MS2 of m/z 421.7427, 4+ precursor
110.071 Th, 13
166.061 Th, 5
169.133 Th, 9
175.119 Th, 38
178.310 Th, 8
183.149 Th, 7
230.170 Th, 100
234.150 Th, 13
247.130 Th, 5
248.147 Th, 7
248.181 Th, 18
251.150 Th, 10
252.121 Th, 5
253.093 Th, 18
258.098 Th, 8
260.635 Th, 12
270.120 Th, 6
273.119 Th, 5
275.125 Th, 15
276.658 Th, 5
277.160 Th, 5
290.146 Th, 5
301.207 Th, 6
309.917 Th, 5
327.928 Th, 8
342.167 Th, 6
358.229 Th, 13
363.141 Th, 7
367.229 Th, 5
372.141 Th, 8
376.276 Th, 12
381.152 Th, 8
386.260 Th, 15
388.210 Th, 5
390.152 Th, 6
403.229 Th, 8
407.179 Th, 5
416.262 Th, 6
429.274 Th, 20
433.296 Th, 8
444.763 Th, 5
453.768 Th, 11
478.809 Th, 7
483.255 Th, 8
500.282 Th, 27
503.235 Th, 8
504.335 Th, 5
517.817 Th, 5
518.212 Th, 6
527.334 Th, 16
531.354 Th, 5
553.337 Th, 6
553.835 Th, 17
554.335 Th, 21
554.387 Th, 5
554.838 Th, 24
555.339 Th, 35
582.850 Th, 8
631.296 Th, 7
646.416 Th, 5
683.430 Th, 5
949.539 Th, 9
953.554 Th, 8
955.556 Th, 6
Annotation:
mz,ion
110.07,immonium H
175.12,y1
230.17,tag ion
251.15,b2
252.12,b4++
273.12,y2-NH3
290.15,y2
381.15,internal HDQ
388.21,b3
390.15,internal HHD
403.23,y3
429.27,y5++
478.81,y6++
483.26,y4-NH3
500.28,y4
503.24,b4
518.21,internal HHDQ
527.33,y7++
554.39,internal PVK(tmt)
582.85,y8-NH3++
631.30,b5
683.43,internal K(tmt)PLD
Call: IHHDQPVK(tmt)PLDR, probability 99%
Chemical formula: C72[13C]4H123N22[15N]O20
Observed mass: 1682.942 Da
Order not fixed by the main ion series: I1-H2

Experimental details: Organism: Mus musculus. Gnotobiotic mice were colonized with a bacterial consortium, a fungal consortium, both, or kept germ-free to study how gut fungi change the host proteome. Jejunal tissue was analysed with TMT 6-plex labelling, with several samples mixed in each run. Digestion protease: trypsin. Recorded with HCD fragmentation (instrument: Orbitrap Fusion Lumos).